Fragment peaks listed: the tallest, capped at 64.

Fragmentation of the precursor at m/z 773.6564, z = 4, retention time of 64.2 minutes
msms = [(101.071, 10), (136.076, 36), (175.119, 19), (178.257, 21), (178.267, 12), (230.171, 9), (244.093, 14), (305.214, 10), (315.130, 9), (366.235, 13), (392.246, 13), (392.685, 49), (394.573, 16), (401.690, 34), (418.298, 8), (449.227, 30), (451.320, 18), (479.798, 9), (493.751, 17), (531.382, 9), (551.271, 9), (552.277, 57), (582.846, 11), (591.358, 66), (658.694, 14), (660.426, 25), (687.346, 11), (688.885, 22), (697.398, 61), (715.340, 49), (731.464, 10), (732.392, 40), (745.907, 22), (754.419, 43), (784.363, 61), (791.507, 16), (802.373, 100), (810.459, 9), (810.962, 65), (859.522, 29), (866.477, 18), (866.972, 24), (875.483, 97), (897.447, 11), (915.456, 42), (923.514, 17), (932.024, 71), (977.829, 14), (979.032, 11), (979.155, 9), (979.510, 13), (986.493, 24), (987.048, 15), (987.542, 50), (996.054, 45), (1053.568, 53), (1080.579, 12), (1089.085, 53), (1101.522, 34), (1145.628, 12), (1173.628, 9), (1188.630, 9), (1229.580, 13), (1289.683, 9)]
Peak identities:
175.119 → y1+ +R
791.507 → y4+ +PSK[TMTpro]
591.358 → y7++ +FSR
394.573 → y7+++
697.398 → y9++ +PD
754.419 → y10++ +N
810.962 → y11++ +L
875.483 → y12++ +E
932.024 → y13++ +L
996.054 → y14++ +Q
1053.568 → y15++ +D
1089.085 → y16++ +A
1145.628 → y17++ +L
392.246 → b1+ +[TMTpro]-S
552.277 → b2+ +C[Carbamidomethyl]
715.340 → b3+ +Y
802.373 → b4+ +S
915.456 → b5+ +L
986.493 → b6+ +A
1101.522 → b7+ +D
1229.580 → b8+ +Q
582.846 → y7-NH3++
688.885 → y9-NH3++
745.907 → y10-NH3++
866.477 → y12-H2O++
866.972 → y12-NH3++
923.514 → y13-NH3++
987.048 → y14-H2O++
987.542 → y14-NH3++
1080.579 → y16-NH3++
784.363 → b4-H2O+
897.447 → b5-H2O+
687.346 → a3+
244.093 → internal-DQ
315.130 → internal-ADQ
101.071 → immonium Q
136.076 → immonium Y
305.214 → tag ion
First choice: [TMTpro]-SC[Carbamidomethyl]YSLADQLELNPDFSRPSK[TMTpro]R (confidence 99%)
Modified residues: a TMTpro tag on the N-terminus, carbamidomethylation on C2 and a TMTpro tag on K20
Chemical formula: C122[13C]14H217N33[15N]4O42S
Precursor mass error: -2.9 ppm
Bond coverage: 15 of 20
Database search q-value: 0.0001
Source protein: Glycogen debranching enzyme (Agl, F8VPN4)
Protein's organism: Mus musculus
Residues whose order the peaks leave open: P13-D14, F15-R17, P18-K20

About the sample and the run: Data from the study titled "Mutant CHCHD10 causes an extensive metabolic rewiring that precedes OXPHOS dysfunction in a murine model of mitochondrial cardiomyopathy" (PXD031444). The sample derives from Mus musculus. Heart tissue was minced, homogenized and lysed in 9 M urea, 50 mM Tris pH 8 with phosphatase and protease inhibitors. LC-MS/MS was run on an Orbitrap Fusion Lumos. The sample: material: heart. Peptides were produced with trypsin as the protease. Precursors were fragmented using HCD; instrument: Orbitrap Fusion Lumos.